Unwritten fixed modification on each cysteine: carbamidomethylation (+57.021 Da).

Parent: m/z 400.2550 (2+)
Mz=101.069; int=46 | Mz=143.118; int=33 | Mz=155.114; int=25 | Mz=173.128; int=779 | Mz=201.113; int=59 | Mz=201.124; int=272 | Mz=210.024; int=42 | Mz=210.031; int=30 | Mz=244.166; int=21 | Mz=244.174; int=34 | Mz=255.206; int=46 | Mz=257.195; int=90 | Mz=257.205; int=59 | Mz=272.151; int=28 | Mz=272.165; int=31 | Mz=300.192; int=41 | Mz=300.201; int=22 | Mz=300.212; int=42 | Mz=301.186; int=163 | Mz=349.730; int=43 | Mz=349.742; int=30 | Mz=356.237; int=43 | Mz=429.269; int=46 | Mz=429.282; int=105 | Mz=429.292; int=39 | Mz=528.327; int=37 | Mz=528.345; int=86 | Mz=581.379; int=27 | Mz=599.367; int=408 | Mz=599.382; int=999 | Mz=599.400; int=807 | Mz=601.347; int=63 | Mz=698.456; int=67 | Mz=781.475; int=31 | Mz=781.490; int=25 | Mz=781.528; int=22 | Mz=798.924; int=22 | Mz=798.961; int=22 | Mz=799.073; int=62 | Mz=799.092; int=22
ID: TVAVKGPK, 99%
Modifications: none; Precursor error: -1.1 ppm; Backbone bonds with an ion: 6 of 7; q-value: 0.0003; Measured neutral mass: 798.495 Da; Residues the ladder does not order: P7-K8
Assigned peaks:
y2 244.166
y3 301.186
y4 429.282
y5 528.345
y6 599.382
y6 2+ 300.201
y7 698.456
y7 2+ 349.730
b2 201.124
b3 272.165
a2 173.128

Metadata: Source species: Streptomyces globisporus. Recorded for this sample: strain: M1 (rhizosphere isolate); material: mycelium (intracellular proteins); time: 3 days; extract: tryptic/Lys-C peptides of TCA-precipitated protein. The protein sample was treated with trypsin for digestion. For these measurements the instrument was TripleTOF 5600.